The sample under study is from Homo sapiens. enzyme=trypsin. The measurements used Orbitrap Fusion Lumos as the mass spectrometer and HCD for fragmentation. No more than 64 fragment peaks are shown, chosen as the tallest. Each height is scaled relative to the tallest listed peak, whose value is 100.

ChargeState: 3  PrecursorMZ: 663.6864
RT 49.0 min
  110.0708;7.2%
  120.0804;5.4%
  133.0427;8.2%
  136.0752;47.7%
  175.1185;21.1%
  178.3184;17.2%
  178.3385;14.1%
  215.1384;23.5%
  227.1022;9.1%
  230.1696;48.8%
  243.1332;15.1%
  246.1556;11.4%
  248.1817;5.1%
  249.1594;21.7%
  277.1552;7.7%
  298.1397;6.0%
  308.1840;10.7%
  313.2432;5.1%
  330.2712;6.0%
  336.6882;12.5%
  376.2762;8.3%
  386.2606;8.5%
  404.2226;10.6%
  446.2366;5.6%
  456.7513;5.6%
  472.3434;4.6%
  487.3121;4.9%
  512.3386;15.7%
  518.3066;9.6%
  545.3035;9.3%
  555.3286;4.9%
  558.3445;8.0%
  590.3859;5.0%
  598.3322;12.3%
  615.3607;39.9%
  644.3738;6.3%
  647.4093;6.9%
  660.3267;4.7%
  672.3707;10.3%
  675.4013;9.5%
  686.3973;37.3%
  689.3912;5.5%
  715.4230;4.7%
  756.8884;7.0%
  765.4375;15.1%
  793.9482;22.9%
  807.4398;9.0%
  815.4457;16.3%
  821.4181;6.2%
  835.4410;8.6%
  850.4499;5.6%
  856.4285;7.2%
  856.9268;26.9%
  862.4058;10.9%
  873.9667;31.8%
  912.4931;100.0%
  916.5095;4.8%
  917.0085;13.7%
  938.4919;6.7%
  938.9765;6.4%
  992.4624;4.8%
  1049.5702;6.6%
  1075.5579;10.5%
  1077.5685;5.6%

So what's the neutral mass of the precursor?
Subtract 1.00728 from the m/z and multiply the result by 3: 1988.037 Da.

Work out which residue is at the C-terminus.
It is arginine (R).

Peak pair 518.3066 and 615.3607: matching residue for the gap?
The gap amounts to 97.0541; the matching residue is proline (P) at residue mass 97.0528.

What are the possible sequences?
IEC[Carbamidomethyl]GPK[TMT6plex]YPEAPPFVR
Chance of being right: 99%
Runners-up: none

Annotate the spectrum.
120.0804 → imm F
133.0427 → imm C(cam)
136.0752 → imm Y
175.1185 → y1
215.1384 → a2
227.1022 → int PE
230.1696 → cleaved tag
243.1332 → b2
298.1397 → int PEA
308.1840 → y5(2+)
456.7513 → y8(2+)
512.3386 → int GPK[TMT6plex]
518.3066 → y4
598.3322 → y5-NH3
615.3607 → y5
672.3707 → int C[Carbamidomethyl]GPK[TMT6plex]
675.4013 → int GPK[TMT6plex]Y
686.3973 → y6
765.4375 → y11(2+)
793.9482 → y12(2+)
815.4457 → y7
873.9667 → y13(2+)
912.4931 → y8
938.4919 → y14(2+)
1049.5702 → a7
1075.5579 → y9
1077.5685 → b7

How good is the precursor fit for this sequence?
-0.9 ppm, based on a calculated m/z of 663.6870.

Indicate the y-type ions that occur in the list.
y1, y4, y5, y6, y7, y8, y9, y11, y12, y13 and y14.